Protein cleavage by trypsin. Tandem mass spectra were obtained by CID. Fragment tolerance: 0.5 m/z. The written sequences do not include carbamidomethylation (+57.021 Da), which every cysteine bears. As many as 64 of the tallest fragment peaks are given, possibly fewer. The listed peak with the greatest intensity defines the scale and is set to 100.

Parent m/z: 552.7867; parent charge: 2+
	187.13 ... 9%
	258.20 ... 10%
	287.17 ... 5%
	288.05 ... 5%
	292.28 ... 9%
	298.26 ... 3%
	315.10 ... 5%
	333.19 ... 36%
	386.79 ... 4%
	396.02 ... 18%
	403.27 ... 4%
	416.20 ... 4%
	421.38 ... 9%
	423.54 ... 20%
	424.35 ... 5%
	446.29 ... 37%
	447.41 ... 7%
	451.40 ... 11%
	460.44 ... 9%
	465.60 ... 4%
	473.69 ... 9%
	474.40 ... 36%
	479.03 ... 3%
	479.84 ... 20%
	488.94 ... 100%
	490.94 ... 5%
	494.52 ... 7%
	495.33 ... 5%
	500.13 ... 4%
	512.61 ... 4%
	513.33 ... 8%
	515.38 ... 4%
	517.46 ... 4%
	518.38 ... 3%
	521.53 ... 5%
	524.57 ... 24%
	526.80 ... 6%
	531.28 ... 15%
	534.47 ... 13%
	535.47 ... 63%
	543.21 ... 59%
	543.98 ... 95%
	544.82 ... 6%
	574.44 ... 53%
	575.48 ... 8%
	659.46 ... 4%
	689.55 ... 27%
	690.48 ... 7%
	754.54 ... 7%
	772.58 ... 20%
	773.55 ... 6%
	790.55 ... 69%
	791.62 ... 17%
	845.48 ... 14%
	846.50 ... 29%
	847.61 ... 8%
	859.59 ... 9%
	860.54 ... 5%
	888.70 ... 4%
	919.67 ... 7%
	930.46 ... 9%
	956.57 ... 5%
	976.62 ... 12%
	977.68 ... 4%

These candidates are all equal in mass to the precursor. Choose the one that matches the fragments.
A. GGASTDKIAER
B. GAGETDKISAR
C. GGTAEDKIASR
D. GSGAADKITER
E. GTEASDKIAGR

Option B. Matched ions (b and y): 7 for A, 21 for B, 15 for C, 4 for D and 10 for E.

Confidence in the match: 99%
Annotated peaks: a4+ (287.17); y3+ (333.19); y7++ (396.02); b5+ (416.20); y4+ (446.29); y4+ iso1 (447.41); y8-H2O++ (451.40); y8++ (460.44); y9-H2O++ (479.84); y9++ (488.94); b6-H2O+ (513.33); y10++ (524.57); b6+ (531.28); precursor-H2O++ (543.98); y5+ (574.44); y5+ iso1 (575.48); b7+ (659.46); y6+ (689.55); y6+ iso1 (690.48); b8-H2O+ (754.54); b8+ or y7-H2O+ (772.58); y7+ (790.55); y7+ iso1 (791.62); b9+ (859.59); b9+ iso1 (860.54); y8+ (919.67); b10+ (930.46); y9+ (976.62); y9+ iso1 (977.68)